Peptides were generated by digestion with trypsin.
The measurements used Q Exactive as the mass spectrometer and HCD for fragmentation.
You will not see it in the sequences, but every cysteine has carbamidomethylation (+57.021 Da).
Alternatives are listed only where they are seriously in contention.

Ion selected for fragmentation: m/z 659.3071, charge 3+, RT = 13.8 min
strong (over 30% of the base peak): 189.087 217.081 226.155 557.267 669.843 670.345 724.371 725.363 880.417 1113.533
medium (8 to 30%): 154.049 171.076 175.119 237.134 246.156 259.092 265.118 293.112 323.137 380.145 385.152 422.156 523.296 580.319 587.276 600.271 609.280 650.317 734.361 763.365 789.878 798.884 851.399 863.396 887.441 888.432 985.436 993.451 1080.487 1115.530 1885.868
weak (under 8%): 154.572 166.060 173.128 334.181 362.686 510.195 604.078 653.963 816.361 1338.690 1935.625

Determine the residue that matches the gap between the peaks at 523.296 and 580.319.
Taking the difference yields 57.023, in agreement with glycine (G), residue mass 57.021.

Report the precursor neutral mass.
Taking the proton mass 1.00728 off the m/z and then multiplying by 3 gives 1974.899 Da.

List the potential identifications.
{"SEYEEPKPEYGSGYGRK": "99%"}

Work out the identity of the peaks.
y4 523.296
y5 580.319
y6²⁺ 334.181
y7 724.371
y7²⁺ 362.686
y8 887.441
y10 1113.533
y10²⁺ 557.267
y12 1338.690
y12²⁺ 669.843
y13²⁺ 734.361
y14²⁺ 798.884
y15²⁺ 880.417
y15³⁺ 587.276
b2 217.081
b3 380.145
y6-NH3 650.317
y13-H2O²⁺ 725.363
y14-H2O²⁺ 789.878
a2 189.087
int(PK) 226.155
int(EE) 259.092
int(EY-CO) 265.118
int(EY) 293.112
int(EYE) 422.156
y12²⁺ M+1 670.345